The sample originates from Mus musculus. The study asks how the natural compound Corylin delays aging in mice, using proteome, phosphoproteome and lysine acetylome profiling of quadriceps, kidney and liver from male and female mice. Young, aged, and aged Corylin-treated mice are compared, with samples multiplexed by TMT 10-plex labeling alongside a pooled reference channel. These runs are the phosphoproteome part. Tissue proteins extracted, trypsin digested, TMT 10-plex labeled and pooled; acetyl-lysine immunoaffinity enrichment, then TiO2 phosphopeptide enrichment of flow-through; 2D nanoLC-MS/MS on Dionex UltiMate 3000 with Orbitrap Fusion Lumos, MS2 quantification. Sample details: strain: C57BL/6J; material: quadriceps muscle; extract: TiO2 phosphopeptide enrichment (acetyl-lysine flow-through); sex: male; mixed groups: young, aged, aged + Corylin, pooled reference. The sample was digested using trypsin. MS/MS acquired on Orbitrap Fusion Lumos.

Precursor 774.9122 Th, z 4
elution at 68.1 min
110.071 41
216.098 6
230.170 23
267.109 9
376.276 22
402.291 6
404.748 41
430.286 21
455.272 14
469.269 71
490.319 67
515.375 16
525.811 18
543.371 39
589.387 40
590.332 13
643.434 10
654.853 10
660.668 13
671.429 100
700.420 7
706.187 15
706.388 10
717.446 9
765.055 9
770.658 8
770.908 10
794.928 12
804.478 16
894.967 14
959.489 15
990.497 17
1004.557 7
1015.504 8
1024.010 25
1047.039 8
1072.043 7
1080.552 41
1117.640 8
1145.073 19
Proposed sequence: (tmt)-K(lac)IQHELEEAEERADIAESQVNK(tmt) - doubtful; alternatively (tmt)-K(lac)LQHELEEAEERADIAESQVNK(tmt) - doubtful
Mass alone cannot separate the I and L versions.
Ion assignments under the best match:
ion	m/z
imm H	110.07
int. SQ	216.10
intact tag	230.17
int. HE	267.11
y1	376.28
a1	402.29
b4(2+)	404.75
b1	430.29
b5(2+)	469.27
y2	490.32
a2	515.38
b6(2+)	525.81
b2	543.37
y3	589.39
b7(2+)	590.33
a3	643.43
b8(2+)	654.85
b14(3+)	660.67
b3	671.43
y4-NH3	700.42
y4	717.45
b17(3+)	765.06
precursor-NH3(4+)	770.66
precursor-NH3(4+) 13C	770.91
y12(2+)	794.93
y5	804.48
y14(2+)	894.97
y15(2+)	959.49
b14(2+)	990.50
y7	1004.56
y16-NH3(2+)	1015.50
y16(2+)	1024.01
b15(2+)	1047.04
y17-NH3(2+)	1072.04
y17(2+)	1080.55
y8	1117.64
y18(2+)	1145.07